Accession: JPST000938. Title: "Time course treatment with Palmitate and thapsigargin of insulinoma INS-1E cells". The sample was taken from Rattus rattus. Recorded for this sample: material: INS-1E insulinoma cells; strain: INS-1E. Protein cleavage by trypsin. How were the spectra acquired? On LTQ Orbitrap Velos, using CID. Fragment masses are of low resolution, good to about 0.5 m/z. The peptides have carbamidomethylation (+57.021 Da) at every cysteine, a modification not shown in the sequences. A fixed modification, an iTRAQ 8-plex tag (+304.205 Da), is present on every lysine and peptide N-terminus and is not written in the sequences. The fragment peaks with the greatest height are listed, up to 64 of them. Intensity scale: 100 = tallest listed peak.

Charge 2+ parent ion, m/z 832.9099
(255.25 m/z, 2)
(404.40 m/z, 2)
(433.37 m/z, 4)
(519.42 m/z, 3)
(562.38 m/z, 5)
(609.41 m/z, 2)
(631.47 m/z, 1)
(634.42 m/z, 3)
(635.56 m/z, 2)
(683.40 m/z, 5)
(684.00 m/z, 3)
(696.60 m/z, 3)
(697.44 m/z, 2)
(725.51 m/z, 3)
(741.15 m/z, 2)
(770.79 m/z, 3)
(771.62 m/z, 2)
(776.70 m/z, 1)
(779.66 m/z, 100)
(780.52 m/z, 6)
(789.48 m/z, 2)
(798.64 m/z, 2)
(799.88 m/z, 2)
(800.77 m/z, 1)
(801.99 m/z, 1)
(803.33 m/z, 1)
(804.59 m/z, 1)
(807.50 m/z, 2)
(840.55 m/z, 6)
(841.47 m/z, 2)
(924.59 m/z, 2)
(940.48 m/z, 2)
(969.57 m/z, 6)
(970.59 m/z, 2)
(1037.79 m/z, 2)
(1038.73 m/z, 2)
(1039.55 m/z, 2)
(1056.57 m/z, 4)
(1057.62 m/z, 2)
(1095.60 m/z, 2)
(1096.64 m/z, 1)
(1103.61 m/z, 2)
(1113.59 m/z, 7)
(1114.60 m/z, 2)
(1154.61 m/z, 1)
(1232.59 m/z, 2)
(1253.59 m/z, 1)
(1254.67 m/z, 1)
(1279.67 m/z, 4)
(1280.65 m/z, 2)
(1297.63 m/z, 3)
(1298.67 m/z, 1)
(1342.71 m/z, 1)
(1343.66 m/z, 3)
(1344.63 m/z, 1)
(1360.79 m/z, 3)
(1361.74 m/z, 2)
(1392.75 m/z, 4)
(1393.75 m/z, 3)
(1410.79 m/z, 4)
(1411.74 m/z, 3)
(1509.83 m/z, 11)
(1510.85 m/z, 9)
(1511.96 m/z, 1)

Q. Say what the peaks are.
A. y2 255.25; y7 696.60; y9 940.48; y10 1103.61; b1 433.37; b2 562.38; b3 725.51; b4 840.55; b5 969.57; b6 1056.57; b7 1113.59; b9 1297.63; b10 1410.79; b11 1509.83; b6-NH3 1039.55; b9-H2O 1279.67; b10-H2O 1392.75; b4 M+1 841.47; b5 M+1 970.59; b6 M+1 1057.62; b7 M+1 1114.60; b9 M+1 1298.67; b10 M+1 1411.74; b11 M+1 1510.85

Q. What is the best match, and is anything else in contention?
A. QEYDESGPSIVH (very strong)

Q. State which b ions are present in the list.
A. b1, b2, b3, b4, b5, b6, b7, b9, b10 and b11.

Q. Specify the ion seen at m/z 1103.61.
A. The peak at m/z 1103.61 is assigned to y10, which represents the last 10 residues (YDESGPSIVH), charge 1+.